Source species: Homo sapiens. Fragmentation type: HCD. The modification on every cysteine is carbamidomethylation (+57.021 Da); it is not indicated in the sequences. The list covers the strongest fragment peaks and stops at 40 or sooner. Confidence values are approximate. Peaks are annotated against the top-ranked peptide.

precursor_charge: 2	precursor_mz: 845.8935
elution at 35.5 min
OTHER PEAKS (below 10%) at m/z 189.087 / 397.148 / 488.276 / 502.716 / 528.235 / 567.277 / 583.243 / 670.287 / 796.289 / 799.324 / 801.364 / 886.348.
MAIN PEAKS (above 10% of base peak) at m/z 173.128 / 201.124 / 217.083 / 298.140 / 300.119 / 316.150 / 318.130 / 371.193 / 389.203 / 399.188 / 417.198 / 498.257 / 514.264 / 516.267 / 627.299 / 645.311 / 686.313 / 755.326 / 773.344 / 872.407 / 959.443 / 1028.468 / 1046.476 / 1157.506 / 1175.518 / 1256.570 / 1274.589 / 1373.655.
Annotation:
m/z 514.264: y5
m/z 686.313: y7 +GD
m/z 773.344: y8 +S
m/z 872.407: y9 +V
m/z 959.443: y10 +S
m/z 1046.476: y11 +S
m/z 1175.518: y12 +E
m/z 1274.589: y13 +V
m/z 1373.655: y14 +V
m/z 217.083: b2 +TD
m/z 318.130: b3 +T
m/z 417.198: b4 +V
m/z 516.267: b5 +V
m/z 645.311: b6 +E
m/z 755.326: y8-H2O
m/z 1028.468: y11-H2O
m/z 1157.506: y12-H2O
m/z 1256.570: y13-H2O
m/z 300.119: b3-H2O
m/z 399.188: b4-H2O
m/z 498.257: b5-H2O
m/z 627.299: b6-H2O
m/z 801.364: b8-H2O
m/z 189.087: a2
m/z 389.203: a4
m/z 488.276: a5
m/z 173.128: int TV-CO
m/z 201.124: int TV
m/z 298.140: int DTV-H2O
m/z 316.150: int DTV
m/z 397.148: int SGDH
Peptide candidates:
#1 TDTVVESSVSGDHSGTL [0.99]
Elemental formula: C68H111N19O31 | Monoisotopic mass: 1689.7693 Da | Explained intensity: 93% | From protein: Rho guanine nucleotide exchange factor 38 (ARHGEF38, Q9NXL2) | Residues: 34-50 | Taxon: Homo sapiens | Order taken from the database: T1-D2, G11-D12, H13-L17